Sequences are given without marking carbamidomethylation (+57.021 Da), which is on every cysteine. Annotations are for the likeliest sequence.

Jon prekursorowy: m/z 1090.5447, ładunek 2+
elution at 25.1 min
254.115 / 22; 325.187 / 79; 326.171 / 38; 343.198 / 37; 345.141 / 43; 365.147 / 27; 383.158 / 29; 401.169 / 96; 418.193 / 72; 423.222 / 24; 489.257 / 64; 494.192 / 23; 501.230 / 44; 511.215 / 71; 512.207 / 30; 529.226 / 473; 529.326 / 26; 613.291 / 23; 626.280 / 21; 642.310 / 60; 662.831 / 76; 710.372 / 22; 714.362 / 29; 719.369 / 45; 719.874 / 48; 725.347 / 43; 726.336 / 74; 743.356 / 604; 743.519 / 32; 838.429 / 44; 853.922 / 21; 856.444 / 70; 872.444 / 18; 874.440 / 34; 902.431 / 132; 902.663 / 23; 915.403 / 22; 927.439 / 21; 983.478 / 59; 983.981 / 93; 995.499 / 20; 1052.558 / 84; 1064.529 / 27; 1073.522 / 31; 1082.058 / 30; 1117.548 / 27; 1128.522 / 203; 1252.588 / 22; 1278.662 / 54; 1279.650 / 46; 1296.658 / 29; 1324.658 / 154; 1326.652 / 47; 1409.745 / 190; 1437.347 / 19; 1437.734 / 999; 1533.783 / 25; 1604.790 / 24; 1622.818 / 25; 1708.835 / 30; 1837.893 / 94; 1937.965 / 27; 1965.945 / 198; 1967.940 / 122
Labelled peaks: 343.198 is y3; 743.356 is y7; 856.444 is y8; 1052.558 is y10; 1278.662 is y12; 489.257 is b4; 714.362 is b6; 902.431 is b8; 1128.522 is b10; 613.291 is b11^2; 1324.658 is b12; 662.831 is b12^2; 1437.734 is b13; 719.369 is b13^2; 1708.835 is b16; 1837.893 is b17; 1965.945 is b18; 983.478 is b18^2; 325.187 is y3-H2O; 326.171 is y3-NH3; 725.347 is y7-H2O; 726.336 is y7-NH3; 838.429 is y8-H2O; 710.372 is b13-H2O^2; 1604.790 is b15-NH3; 874.440 is a8; 1296.658 is a12; 1409.745 is a13; 1937.965 is a18; 345.141 is int(SEQ); 401.169 is int(PSSE); 423.222 is int(PEPV); 529.226 is int(PSSEQ); 626.280 is int(PSSEQP); 719.874 is b13^2+i; 983.981 is b18^2+i
Proposed peptide: FGQRPQGMPEPVIPSSEQPV
Posterior probability: 0.99
Elemental formula: C96H150N26O30S; Calculated mass: 2179.0732 Da; Intensity explained: 82%; Cleavages seen: 10 of 19; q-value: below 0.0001; Source protein: DUF8173 domain-containing protein (HNV28_32750, A0A7Y4IPR5); Protein's organism: Myxococcus xanthus; Order not fixed by the main ion series: F1-R4, P5-Q6, G7-M8, P9-E10, P14-S16, P19-V20

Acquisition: The material is from Myxococcus xanthus. Sample conditions: material: cells; treatment: biotin 100 µM and cephalexin 35 µg/ml; time: 4 h; medium: 1% CTT liquid medium; extract: streptavidin enrichment of biotinylated proteins, on-bead tryptic digest. Proteins were cut into peptides with trypsin. How were the spectra acquired? On Orbitrap Exploris 480, using HCD.